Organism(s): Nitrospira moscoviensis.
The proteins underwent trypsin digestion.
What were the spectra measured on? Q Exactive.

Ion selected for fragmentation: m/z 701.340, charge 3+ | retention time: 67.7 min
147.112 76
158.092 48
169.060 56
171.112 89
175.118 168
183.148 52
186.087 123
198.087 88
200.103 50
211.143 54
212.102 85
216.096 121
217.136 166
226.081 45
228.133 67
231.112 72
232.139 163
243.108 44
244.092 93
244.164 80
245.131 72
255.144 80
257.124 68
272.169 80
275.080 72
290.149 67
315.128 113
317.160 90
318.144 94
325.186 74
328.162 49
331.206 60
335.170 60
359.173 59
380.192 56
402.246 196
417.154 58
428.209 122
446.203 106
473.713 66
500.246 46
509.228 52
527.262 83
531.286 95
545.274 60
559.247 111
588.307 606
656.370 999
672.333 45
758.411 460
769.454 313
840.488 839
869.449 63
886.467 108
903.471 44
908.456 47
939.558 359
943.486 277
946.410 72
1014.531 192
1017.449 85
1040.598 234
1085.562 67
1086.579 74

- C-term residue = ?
  It is arginine (R).

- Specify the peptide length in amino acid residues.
  Length: 22 residues.

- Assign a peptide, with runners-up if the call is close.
  MLNEAIC(cam)GGAAAGQGLGEAVGR (0.99)

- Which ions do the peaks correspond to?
  158.092 is y1-NH3; 175.118 is y1; 186.087 is int GGA; 200.103 is int GAA; 217.136 is a2; 228.133 is int GLG; 232.139 is y2; 243.108 is int GQG; 245.131 is b2; 257.124 is int AGQ; 275.080 is int C(cam)GG; 315.128 is int NEA; 328.162 is int AAGQ; 331.206 is y3; 359.173 is b3; 402.246 is y4; 428.209 is int LNEA; 531.286 is y5; 559.247 is b5; 588.307 is y6; 672.333 is b6; 758.411 is y8; 869.449 is y9-NH3; 886.467 is y9; 943.486 is y10; 946.410 is b9; 1014.531 is y11; 1017.449 is b10; 1085.562 is y12
Apparently also in the isolation window: AGSFTVALPSVTPR/2 at m/z 701.89, with 216.096 is b3; 272.169 is y2; 656.370 is y6; 769.454 is y7; 840.488 is y8; 939.558 is y9; 1040.598 is y10